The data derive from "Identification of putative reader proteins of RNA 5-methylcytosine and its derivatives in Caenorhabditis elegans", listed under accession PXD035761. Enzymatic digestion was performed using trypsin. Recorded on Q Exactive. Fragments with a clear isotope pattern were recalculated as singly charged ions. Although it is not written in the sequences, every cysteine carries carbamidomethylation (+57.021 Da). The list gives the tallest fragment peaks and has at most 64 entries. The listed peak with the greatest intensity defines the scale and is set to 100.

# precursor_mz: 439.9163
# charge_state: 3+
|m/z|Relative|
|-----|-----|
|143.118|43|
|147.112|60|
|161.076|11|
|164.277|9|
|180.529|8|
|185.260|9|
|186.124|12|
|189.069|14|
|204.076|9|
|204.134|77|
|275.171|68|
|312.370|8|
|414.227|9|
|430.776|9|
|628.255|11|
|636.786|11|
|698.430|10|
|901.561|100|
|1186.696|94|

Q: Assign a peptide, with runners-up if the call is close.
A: {"MGIDFRPLIAGK": 0.99}

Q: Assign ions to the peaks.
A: y1 at 147.112, y2 at 204.134, y3 at 275.171, y8 at 901.561, y11 at 1186.696, b2 at 189.069, y2-18 at 186.124, a2 at 161.076

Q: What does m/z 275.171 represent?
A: The ion y3 gives the peak at m/z 275.171; it corresponds to the last 3 residues (AGK), charge 1+.